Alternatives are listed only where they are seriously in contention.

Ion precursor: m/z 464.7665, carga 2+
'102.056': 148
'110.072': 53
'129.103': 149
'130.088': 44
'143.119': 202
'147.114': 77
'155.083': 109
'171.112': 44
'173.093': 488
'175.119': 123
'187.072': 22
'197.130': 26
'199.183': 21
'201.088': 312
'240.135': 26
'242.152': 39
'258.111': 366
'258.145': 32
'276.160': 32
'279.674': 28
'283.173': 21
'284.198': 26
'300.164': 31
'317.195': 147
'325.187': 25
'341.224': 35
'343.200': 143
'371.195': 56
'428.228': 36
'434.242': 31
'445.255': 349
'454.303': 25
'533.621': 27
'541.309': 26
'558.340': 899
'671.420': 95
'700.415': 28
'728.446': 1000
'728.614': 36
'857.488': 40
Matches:
1. AEGILQAAR 99%
Chemical formula: C39H69N13O13 | Theoretical neutral mass: 927.5138 Da | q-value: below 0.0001
Fragment ions:
Imm-E 102.056
int GI-CO 143.119
int GI 171.112
a2+ 173.093
y1+ 175.119
int EG 187.072
b2+ 201.088
int LQ 242.152
b3+ 258.111
y5++ 279.674
int GIL 284.198
y3+ 317.195
a4+ 343.200
b4+ 371.195
y4-NH3+ 428.228
y4+ 445.255
y5-NH3+ 541.309
y5+ 558.340
y6+ 671.420
y7+ 728.446
y8+ 857.488

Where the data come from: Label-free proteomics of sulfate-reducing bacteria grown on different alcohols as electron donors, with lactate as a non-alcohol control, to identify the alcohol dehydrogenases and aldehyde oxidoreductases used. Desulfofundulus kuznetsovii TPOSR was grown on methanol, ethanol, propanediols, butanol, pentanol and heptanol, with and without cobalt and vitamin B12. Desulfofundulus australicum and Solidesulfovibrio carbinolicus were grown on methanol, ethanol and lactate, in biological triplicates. Experimental condition: material: cells; genotype: wild type; treatment: electron donor: ethanol; dose: 20 mM; medium: sulfate basal medium with cobalt and vitamin B12; time: mid-exponential phase. Digested with trypsin. MS2 spectra: HCD, acquired on Orbitrap Exploris 480.